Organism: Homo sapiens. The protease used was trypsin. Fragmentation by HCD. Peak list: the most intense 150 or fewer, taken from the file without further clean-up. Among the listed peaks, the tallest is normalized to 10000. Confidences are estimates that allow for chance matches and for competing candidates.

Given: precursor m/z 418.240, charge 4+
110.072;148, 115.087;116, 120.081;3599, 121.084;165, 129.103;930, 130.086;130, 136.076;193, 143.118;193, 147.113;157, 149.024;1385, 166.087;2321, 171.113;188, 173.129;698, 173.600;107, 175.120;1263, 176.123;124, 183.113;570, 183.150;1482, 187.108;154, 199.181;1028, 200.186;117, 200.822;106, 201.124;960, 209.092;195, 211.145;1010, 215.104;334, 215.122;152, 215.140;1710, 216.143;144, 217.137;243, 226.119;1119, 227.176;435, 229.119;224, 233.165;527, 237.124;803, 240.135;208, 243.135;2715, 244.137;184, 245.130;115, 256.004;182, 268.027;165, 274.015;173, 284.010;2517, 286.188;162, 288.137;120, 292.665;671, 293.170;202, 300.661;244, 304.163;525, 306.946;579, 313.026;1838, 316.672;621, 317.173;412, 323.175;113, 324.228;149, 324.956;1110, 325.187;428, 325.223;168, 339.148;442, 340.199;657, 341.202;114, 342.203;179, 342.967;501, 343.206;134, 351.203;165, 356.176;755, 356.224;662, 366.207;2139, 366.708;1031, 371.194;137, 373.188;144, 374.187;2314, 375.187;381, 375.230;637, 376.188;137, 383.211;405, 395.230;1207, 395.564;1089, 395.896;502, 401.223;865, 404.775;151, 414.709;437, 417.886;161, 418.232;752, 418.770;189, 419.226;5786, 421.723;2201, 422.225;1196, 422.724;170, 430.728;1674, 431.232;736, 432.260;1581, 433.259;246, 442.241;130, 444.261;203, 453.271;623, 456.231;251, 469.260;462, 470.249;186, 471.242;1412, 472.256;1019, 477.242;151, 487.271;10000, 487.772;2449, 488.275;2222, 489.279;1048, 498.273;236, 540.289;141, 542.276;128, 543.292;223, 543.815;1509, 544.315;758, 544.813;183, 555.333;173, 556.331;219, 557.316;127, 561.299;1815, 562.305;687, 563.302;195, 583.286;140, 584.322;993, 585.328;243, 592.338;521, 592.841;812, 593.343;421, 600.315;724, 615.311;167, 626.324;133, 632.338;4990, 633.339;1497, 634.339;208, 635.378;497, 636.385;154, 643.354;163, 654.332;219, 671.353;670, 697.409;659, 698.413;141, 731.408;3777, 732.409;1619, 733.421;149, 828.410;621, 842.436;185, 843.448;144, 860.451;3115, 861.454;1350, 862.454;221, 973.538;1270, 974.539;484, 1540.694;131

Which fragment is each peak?
y1 +R 175.12
y2 +E 304.16
y3 +K 432.26
y4 +E 561.30
y5 +A 632.34
y5^2 316.67
y6 +V 731.41
y6^2 366.21
y7 +E 860.45
y7^2 430.73
y8 +L 973.54
y8^3 325.19
y9^2 +L 543.82
y10^2 +P 592.34
y10^3 395.23
b3 +NKM 374.19
b4 +L 487.27
b5 +P 584.32
b5^2 292.67
b6 +L 697.41
b10^2 555.33
y4-18 543.29
y5-17 615.31
y7-18 842.44
y7-18^2 421.72
b2-17 226.12
b3-18 356.18
b4-18 469.26
b4-17 470.25
b6-18^2 340.20
a5 556.33
p^3 557.32
int(VA-28) 143.12
int(VA) 171.11
int(LP-28) 183.15
int(LL-28) 199.18
int(EV-28) 201.12
int(LP) 211.15
int(LE-28) 215.14
int(LL) 227.18
int(EV) 229.12
int(LE) 243.14
int(LPL) 324.23
int(LEV) 342.20
int(PLLE) 453.27
y1 13C 176.12
int(LL-28) 13C 200.19
int(LE-28) 13C 216.14
int(LE) 13C 244.14
b5^2 13C 293.17
y5^2 13C 317.17
y6^2 13C 366.71
b3 13C 375.19
b3 13C2 376.19
y10^3 13C 395.56
y10^3 13C2 395.90
y7-18^2 13C 422.23
y7-18^2 13C2 422.72
y7^2 13C 431.23
y3 13C 433.26
b4 13C 488.28
b4 13C2 489.28
y9^2 13C 544.32
y9^2 13C2 544.81
y4 13C 562.31
b5 13C 585.33
y5 13C 633.34
y5 13C2 634.34
b6 13C 698.41
y6 13C 732.41
y7 13C 861.45
y7 13C2 862.45
y8 13C 974.54

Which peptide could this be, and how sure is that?
NKMLPLLEVAEKER
Probability: 0.99